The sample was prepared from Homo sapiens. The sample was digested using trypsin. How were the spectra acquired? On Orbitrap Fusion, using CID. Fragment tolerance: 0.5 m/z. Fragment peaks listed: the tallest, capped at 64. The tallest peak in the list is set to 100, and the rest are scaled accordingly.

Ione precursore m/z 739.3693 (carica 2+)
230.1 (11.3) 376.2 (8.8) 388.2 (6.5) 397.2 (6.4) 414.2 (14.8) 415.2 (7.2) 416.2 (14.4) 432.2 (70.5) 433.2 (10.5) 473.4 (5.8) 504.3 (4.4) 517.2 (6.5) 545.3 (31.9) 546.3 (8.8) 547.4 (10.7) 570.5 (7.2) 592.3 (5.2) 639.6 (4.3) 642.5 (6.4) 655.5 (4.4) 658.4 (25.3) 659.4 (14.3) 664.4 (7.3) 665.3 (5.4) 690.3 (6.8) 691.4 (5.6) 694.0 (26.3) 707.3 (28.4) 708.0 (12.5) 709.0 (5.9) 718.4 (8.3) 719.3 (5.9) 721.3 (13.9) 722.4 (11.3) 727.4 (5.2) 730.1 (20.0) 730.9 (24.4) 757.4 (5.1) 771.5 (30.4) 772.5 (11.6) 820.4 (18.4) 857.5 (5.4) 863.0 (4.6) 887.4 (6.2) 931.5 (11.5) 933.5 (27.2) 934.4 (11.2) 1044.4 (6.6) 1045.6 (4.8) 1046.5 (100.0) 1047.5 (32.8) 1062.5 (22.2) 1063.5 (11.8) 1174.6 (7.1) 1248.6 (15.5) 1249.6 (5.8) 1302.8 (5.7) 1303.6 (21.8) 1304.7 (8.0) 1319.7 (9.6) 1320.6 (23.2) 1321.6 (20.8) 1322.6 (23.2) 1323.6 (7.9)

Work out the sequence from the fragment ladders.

Precursor record: m/z 739.3693 | charge 2+ | neutral mass 1476.724 Da.

y ladder from the C-terminus, baseline water + proton = 19.018:
y 432.2: +413.2 = an unassigned stretch
y 547.4: +115.2 = D
y 707.3: +159.9 = C(+57.02)
y 820.4: +113.1 = L/I
y 933.5: +113.1 = L/I
y 1062.5: +129.0 = E
Beyond the last y ion, up to the whole peptide (MH+): 415.2 = W with the terminal +229.16

b fragments, read from the N-terminus, starting with one proton (1.007):
b1 416.2: +415.2 = W with the terminal +229.16
b2 545.3: +129.1 = E
b3 658.4: +113.1 = L/I
b4 771.5: +113.1 = L/I
b5 931.5: +160.0 = C(+57.02)
b6 1046.5: +115.0 = D
b7 1174.6: +128.1 = Q
b8 1303.6: +129.0 = E
Final b -> MH+ less water: 156.1 = R

The matching peptide is [+229.1629]-WELIC[+57.0215]DQER; 1476.723 Da is its calculated mass. Note that the steps do not separate L from I.

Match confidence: 99%
Annotation: 388.2 a1, 414.2 y3-H2O, 416.2 b1, 432.2 y3, 433.2 y3 M+1, 517.2 a2, 545.3 b2, 546.3 b2 M+1, 547.4 y4, 658.4 b3, 659.4 b3 M+1, 690.3 y5-NH3, 707.3 y5, 771.5 b4, 772.5 b4 M+1, 820.4 y6, 931.5 b5, 933.5 y7, 934.4 y7 M+1, 1044.4 y8-H2O, 1045.6 y8-H2O M+1, 1046.5 b6, 1047.5 b6 M+1, 1062.5 y8, 1063.5 y8 M+1, 1174.6 b7, 1303.6 b8, 1304.7 b8 M+1